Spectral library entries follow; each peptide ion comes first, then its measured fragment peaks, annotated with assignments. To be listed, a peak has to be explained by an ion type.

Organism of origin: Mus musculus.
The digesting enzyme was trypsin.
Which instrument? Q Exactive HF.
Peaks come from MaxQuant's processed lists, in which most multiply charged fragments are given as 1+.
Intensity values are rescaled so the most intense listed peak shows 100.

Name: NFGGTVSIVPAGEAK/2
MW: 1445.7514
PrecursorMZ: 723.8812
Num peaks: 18
147.113 6 y1
169.097 3 int. PA
185.165 23 int. IV-CO
187.108 3 int. VS
201.124 3 y2-NH3
213.160 4 int. IV
218.150 3 y2
234.123 43 a2
262.118 11 b2
355.160 4 int. PAGE
572.304 100 y6
671.370 27 y7
784.455 5 y8
871.488 70 y9
970.551 5 y10
971.557 6 y10 iso1
1128.628 6 y12
1185.650 34 y13
Posterior probability: 99%

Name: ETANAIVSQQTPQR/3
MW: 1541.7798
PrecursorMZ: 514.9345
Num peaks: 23
175.119 42 y1
200.619 14 y3++
213.087 12 b2-H2O
257.124 14 int. ANA
303.178 9 y2
383.204 13 y3-NH3
398.167 21 b4-H2O
400.230 100 y3
469.205 69 b5-H2O
487.215 33 b5
501.278 78 y4
582.288 13 b6-H2O
600.299 16 b6
611.326 10 y5-H2O
612.309 9 y5-NH3
629.337 94 y5
740.368 14 y6-NH3
757.397 24 y6
826.417 11 y7-H2O
827.405 20 y7-NH3
844.427 84 y7
926.475 16 y8-NH3
943.497 27 y8
Posterior probability: 99%

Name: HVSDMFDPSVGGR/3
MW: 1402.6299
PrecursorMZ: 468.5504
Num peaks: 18
157.097 3 int. VG
158.092 4 y1-NH3
175.119 19 y1
185.092 5 int. PS
209.140 17 a2
237.134 22 b2
263.103 6 int. FD
272.136 3 y3-NH3
289.162 16 y3
388.230 16 y4
439.194 21 b4
475.262 36 y5
542.239 4 a5
570.234 30 b5
572.315 100 y6
687.344 3 y7
717.302 4 b6
832.330 13 b7
Posterior probability: 99%

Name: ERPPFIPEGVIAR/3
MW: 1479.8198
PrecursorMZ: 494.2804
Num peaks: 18
175.119 5 y1
199.108 6 int. PE-CO
213.160 1 int. VI
227.102 7 int. PE
269.124 4 b2-NH3
284.124 3 int. PEG
286.151 5 b2
359.240 3 y3
362.211 2 y7-H2O++
383.203 3 b3
458.308 1 y4
515.330 29 y5
599.329 15 a5
627.324 46 b5
644.372 19 y6
712.413 23 a6
740.409 16 b6
741.424 100 y7
Posterior probability: 99%